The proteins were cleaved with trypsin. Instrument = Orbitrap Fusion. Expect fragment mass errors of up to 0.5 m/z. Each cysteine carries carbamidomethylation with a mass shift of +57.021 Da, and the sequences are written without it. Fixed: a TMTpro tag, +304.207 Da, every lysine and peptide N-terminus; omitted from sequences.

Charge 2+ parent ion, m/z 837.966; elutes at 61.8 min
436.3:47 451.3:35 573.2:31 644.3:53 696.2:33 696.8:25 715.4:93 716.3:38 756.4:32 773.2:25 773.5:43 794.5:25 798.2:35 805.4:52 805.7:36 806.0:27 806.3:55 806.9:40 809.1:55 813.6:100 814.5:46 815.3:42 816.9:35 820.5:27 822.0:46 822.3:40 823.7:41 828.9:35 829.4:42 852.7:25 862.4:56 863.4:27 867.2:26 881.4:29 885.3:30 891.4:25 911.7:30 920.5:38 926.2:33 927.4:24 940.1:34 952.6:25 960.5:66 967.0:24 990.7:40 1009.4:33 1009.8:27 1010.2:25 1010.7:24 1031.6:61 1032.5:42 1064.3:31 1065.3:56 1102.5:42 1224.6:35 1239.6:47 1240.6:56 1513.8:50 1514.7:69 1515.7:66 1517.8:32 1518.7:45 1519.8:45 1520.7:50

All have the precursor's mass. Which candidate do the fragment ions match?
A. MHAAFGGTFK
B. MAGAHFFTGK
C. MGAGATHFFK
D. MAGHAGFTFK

A
A count of matched b and y ions gives 13 for A, 5 for B, 4 for C and 5 for D.

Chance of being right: 99%
Fragment ions: b1 436.3; y1 451.3; b2 573.2; b3 644.3; b4 715.4; b4 iso1 716.3; y4 756.4; y5 813.6; y5 iso1 814.5; parent-H2O++ 828.9; b5 862.4; b5 iso1 863.4; a6 891.4; y6 960.5; y7 1031.6; y7 iso1 1032.5; y8 1102.5; b9 1224.6; y9 1239.6